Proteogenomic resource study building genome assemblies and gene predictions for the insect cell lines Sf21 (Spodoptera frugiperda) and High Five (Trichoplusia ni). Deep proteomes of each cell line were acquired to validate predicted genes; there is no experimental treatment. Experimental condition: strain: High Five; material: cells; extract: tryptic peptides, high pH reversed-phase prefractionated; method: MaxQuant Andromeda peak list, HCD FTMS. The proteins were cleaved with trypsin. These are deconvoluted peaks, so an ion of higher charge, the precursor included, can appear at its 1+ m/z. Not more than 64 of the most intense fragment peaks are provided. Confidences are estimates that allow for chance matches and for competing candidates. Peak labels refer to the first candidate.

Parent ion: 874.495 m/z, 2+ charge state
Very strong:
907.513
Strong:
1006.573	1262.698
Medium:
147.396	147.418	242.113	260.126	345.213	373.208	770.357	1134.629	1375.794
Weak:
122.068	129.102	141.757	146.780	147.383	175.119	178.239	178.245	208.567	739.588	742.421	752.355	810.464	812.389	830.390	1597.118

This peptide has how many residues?
The peptide is 16 residues long.

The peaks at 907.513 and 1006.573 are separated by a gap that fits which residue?
The peaks are 99.060 apart, matching valine (V) with residue mass 99.068.

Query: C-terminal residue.
Arginine, i.e. R.

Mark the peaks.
[(175.119, "y1"), (810.464, "y7"), (907.513, "y8"), (1006.573, "y9"), (1134.629, "y10"), (1262.698, "y11"), (1375.794, "y12"), (260.126, "b3"), (373.208, "b4"), (742.421, "b7"), (242.113, "b3-H2O"), (345.213, "a4")]

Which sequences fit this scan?
* TSAILQQVPASVHQIR [confident]

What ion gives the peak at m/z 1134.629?
The ion y10 gives the peak at m/z 1134.629; it corresponds to the last 10 residues (QVPASVHQIR), charge 1+.

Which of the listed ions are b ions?
b3, b4 and b7.

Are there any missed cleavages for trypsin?
No missed cleavages.

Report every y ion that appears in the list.
y1, y7, y8, y9, y10, y11 and y12.